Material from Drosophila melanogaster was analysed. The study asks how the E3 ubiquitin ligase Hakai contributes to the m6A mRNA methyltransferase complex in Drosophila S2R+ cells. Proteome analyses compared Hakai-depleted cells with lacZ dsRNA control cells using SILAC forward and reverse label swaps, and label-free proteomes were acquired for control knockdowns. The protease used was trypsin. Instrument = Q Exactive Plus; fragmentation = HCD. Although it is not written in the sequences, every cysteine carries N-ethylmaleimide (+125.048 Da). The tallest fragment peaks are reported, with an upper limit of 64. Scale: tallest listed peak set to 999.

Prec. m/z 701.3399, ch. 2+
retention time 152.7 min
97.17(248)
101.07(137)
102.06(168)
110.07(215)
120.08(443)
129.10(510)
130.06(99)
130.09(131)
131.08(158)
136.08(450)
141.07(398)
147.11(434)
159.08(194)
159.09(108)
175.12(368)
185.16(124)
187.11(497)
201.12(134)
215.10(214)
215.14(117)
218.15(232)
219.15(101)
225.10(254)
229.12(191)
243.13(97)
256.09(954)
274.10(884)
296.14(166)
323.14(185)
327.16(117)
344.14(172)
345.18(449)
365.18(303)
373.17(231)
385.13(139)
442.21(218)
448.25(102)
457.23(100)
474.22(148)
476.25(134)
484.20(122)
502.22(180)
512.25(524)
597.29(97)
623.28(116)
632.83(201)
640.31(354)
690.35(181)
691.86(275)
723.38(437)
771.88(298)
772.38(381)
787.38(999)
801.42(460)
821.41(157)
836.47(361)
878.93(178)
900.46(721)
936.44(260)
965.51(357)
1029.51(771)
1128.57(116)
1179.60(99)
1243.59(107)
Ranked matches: {"GTDVELFQFM(ox)AK": 0.99}
PTMs: oxidation on M10
Calculated monoisotopic mass: 1400.6646 Da
Precursor mass error: +0.5 ppm
Measured neutral mass: 1400.665 Da
Order not fixed by the main ion series: G1-T2
Labelled peaks: 147.11 [y1], 218.15 [y2], 365.18 [y3], 512.25 [y4], 640.31 [y5], 787.38 [y6], 900.46 [y7], 1029.51 [y8], 1128.57 [y9], 1243.59 [y10], 159.08 [b2], 274.10 [b3], 373.17 [b4], 502.22 [b5], 129.10 [y1-H2O], 130.09 [y1-NH3], 201.12 [y2-NH3], 448.25 [y4-CH4SO], 623.28 [y5-NH3], 723.38 [y6-CH4SO], 836.47 [y7-CH4SO], 965.51 [y8-CH4SO], 1179.60 [y10-CH4SO], 141.07 [b2-H2O], 256.09 [b3-H2O], 484.20 [b5-H2O], 597.29 [b6-H2O], 131.08 [a2], 345.18 [a4], 474.22 [a5], 187.11 [internal-DV-CO], 215.10 [internal-DV], 215.14 [internal-EL-CO], 229.12 [internal-VE], 243.13 [internal-EL], 344.14 [internal-DVE], 457.23 [internal-DVEL], 101.07 [imm Q], 102.06 [imm E], 120.08 [imm F]